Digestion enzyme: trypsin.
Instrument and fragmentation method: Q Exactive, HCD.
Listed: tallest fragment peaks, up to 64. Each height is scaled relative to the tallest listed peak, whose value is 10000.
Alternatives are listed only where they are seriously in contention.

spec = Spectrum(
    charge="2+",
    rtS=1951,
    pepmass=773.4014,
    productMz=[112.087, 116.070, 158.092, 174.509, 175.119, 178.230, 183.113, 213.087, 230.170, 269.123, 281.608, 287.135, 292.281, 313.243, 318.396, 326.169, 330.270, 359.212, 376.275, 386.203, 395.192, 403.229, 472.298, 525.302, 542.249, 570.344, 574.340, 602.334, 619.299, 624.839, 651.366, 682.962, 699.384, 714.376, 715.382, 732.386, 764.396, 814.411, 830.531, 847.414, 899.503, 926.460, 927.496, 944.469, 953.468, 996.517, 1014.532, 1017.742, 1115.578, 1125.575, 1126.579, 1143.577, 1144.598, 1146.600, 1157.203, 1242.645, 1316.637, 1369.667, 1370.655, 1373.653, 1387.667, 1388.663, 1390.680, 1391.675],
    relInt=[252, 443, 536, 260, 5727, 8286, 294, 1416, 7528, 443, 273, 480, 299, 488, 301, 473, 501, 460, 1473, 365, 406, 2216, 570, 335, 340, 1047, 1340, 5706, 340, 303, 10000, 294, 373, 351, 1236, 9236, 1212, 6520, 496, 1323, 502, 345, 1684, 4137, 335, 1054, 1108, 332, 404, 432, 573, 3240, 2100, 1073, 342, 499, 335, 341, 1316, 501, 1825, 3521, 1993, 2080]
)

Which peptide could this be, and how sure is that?
1. (+42.01)-SDK(+229.16)PDLSEVER | 0.99

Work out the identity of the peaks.
immonium R-NH3 = 112.087, y1-NH3 = 158.092, y1 = 175.119, PD internal = 213.087, tag ion = 230.170, y2-NH3 = 287.135, PDL internal = 326.169, y3-NH3 = 386.203, y3 = 403.229, PDLSE internal = 542.249, DK(+229.16)P internal = 570.344, a3 = 574.340, b3 = 602.334, y5 = 619.299, y9 2+ = 651.366, b4 = 699.384, y6-H2O = 714.376, y6 = 732.386, p-H2O 2+ = 764.396, b5 = 814.411, y7 = 847.414, a6 = 899.503, y8-H2O = 926.460, b6 = 927.496, y8 = 944.469, b7-H2O = 996.517, b7 = 1014.532, a8 = 1115.578, b8-H2O = 1125.575, b8-H2O isotope = 1126.579, b8 = 1143.577, b9 = 1242.645

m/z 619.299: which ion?
That's y5 at m/z 619.299, in other words the last 5 residues (SEVER), charge 1+.

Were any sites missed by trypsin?
No, none.